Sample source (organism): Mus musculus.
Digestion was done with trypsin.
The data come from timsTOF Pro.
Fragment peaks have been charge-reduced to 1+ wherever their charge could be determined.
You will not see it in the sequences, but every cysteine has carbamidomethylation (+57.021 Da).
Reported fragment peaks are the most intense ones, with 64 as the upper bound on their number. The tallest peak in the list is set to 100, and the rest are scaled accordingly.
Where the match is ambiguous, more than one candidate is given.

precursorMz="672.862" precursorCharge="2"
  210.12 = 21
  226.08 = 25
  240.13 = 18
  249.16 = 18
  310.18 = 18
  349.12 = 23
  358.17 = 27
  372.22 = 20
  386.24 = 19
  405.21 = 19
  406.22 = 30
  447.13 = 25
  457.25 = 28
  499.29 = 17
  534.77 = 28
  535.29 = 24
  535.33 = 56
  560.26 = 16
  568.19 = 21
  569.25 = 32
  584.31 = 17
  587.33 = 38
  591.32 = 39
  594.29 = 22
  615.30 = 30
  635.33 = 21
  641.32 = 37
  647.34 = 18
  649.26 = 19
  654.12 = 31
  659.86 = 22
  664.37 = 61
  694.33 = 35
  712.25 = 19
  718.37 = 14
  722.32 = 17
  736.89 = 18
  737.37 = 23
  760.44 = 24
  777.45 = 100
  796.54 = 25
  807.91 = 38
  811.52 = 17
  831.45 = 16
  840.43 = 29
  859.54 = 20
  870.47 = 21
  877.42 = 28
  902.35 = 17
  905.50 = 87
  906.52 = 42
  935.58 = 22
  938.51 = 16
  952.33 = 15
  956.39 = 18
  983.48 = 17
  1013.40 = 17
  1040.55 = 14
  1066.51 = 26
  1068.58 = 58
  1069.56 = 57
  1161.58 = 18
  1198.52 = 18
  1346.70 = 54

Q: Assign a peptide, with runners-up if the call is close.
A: YLYQIEKPYK - 99%

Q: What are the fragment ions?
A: 777.45 y_6 | 905.50 y_7 | 664.37 y_5 | 1068.58 y_8 | 535.33 y_4 | 591.32 y_9++ | 760.44 y_6-NH3 | 405.21 int LYQ | 647.34 y_5-NH3 | 249.16 a_2 | 310.18 y_2 | 499.29 int QIEK | 938.51 b_7

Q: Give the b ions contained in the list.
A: b7.